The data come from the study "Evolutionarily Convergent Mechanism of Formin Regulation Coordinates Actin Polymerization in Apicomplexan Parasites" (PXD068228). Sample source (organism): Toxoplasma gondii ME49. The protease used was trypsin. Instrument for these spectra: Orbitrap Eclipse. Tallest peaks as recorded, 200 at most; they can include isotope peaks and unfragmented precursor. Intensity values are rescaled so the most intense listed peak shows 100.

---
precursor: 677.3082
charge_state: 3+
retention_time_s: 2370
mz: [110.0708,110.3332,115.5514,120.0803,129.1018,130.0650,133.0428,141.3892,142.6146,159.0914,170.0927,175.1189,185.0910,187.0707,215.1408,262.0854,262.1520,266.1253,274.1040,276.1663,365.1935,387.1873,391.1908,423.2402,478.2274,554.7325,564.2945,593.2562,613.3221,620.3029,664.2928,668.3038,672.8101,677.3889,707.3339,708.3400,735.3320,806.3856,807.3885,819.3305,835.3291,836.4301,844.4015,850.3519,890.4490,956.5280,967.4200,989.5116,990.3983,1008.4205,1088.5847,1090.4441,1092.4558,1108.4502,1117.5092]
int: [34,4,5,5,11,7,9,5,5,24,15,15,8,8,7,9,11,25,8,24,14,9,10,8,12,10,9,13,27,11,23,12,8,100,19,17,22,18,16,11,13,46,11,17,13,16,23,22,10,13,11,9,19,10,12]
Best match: VSVHPSSAAWGTDAADSDTR
How sure: 90%
Formula: C84H128N26O33
Mass error: -5.4 ppm
Share of listed intensity explained: 33%
Cleavages seen: 11 of 19
From protein: DUF7164 domain-containing protein (TGME49_314020, S8GBY5)
Location: 353-372
Taxon: Toxoplasma gondii
Residues the ladder does not order: V1-H4, P5-A9, G11-T12
Marked peaks: 110.0708 -> imm. H | 159.0914 -> imm. W | 175.1189 -> y1 | 274.1040 -> internal-GTD | 276.1663 -> y2 | 391.1908 -> y3 | 423.2402 -> b4 | 478.2274 -> y4 | 593.2562 -> y5 | 664.2928 -> y6 | 735.3320 -> y7 | 836.4301 -> b9 | 850.3519 -> y8 | 990.3983 -> y10-H2O | 1008.4205 -> y10